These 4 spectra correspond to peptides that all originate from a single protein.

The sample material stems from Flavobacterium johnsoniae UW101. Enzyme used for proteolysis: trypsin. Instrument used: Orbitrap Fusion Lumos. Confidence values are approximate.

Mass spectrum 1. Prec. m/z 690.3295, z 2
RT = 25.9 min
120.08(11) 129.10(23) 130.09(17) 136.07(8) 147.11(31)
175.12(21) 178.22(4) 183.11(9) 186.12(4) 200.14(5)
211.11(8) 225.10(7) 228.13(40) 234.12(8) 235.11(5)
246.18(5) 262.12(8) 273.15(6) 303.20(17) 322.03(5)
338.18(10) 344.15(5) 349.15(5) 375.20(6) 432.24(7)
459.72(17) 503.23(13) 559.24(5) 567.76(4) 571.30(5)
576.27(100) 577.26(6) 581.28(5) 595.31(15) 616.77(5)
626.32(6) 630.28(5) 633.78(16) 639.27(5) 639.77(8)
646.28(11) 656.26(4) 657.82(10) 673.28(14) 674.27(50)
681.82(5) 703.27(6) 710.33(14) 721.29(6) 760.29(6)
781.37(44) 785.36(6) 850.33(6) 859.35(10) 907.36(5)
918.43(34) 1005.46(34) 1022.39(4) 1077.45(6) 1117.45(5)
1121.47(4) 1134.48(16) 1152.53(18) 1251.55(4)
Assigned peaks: 120.08 [immonium F], 129.10 [y1-H2O], 130.09 [y1-NH3], 136.07 [immonium Y], 147.11 [y1], 200.14 [a2], 211.11 [b2-NH3], 225.10 [internal-SH], 228.13 [b2], 234.12 [internal-NF-CO], 235.11 [internal-FS], 246.18 [y2], 262.12 [internal-NF], 303.20 [y3], 349.15 [internal-NFS], 375.20 [b3], 432.24 [y4], 459.72 [y8²⁺], 503.23 [y9²⁺], 567.76 [y10-H2O²⁺], 581.28 [b5-H2O], 595.31 [y5], 633.78 [y11²⁺], 710.33 [y6], 781.37 [y7], 785.36 [b7], 918.43 [y8], 1005.46 [y9], 1077.45 [b9], 1117.45 [b10-NH3], 1134.48 [b10], 1152.53 [y10]
Proposed peptide: INFSHADYEGVK (0.99)

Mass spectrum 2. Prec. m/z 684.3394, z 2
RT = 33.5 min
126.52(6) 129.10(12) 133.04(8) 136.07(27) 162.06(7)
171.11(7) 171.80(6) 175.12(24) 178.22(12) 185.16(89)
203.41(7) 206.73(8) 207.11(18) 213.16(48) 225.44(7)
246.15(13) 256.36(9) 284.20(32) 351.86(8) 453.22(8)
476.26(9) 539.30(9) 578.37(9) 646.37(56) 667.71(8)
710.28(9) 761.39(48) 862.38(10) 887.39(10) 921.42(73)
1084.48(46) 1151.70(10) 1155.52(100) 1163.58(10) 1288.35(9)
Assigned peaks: 133.04 [immonium C(cam)], 136.07 [immonium Y], 171.11 [internal-VA], 175.12 [y1], 185.16 [a2], 213.16 [b2], 246.15 [y2], 284.20 [b3], 476.26 [y4], 646.37 [y6], 761.39 [y7], 921.42 [y8], 1084.48 [y9], 1155.52 [y10]
Proposed peptide: IVAYC[Carbamidomethyl]DGLMVAR (0.99)

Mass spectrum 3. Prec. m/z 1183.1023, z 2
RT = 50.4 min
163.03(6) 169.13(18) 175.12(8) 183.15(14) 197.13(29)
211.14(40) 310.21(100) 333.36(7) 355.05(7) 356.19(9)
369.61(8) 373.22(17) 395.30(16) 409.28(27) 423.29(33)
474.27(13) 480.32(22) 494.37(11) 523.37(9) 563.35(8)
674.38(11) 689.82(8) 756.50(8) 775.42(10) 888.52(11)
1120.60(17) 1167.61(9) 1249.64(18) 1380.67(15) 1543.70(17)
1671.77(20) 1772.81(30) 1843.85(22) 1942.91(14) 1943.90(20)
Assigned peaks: 169.13 [internal-PV-CO], 175.12 [y1], 183.15 [a2], 197.13 [internal-PV], 211.14 [b2], 310.21 [b3], 356.19 [y3-NH3], 373.22 [y3], 395.30 [a4], 409.28 [internal-PVIV], 423.29 [b4], 474.27 [y4], 480.32 [internal-PVIVA], 674.38 [y6], 775.42 [y7], 888.52 [y8], 1120.60 [y10], 1249.64 [y11], 1543.70 [y13], 1671.77 [y14], 1772.81 [y15], 1843.85 [y16], 1942.91 [y17], 1943.90 [y17 13C]
Proposed peptide: IPVIVATQM[Oxidation]M[Oxidation]ETMITSLTPTR (0.98)

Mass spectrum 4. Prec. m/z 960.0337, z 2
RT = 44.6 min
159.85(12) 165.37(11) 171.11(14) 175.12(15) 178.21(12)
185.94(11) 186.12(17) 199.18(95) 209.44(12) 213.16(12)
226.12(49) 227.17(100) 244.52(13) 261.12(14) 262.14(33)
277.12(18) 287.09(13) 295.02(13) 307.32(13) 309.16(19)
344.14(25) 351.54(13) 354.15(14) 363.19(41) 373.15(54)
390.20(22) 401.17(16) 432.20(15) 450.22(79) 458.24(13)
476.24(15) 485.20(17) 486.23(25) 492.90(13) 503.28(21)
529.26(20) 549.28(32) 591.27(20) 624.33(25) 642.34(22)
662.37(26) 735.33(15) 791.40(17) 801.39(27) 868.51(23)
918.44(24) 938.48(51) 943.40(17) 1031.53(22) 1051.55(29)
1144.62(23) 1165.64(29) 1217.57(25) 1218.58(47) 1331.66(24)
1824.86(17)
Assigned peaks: 199.18 [a2], 227.17 [b2], 262.14 [y2], 344.14 [internal-LDD], 363.19 [y3], 390.20 [internal-IFE], 401.17 [internal-LDDG], 432.20 [y4-H2O], 450.22 [y4], 503.28 [internal-LIFE], 549.28 [y5], 662.37 [y6], 791.40 [y7], 868.51 [b8], 938.48 [y8], 1051.55 [y9]
Proposed peptide: ILLDDGKLIFEIVSTDK (0.99)

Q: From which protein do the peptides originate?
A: Pyruvate kinase (Fjoh_1141, A5FKV1).

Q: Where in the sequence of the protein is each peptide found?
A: INFSHADYEGVK (36-47), ILLDDGKLIFEIVSTDK (124-140), IVAYCDGLMVAR (235-246), IPVIVATQMMETMITSLTPTR (274-294).

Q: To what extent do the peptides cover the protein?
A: 13% (62 of 477 residues).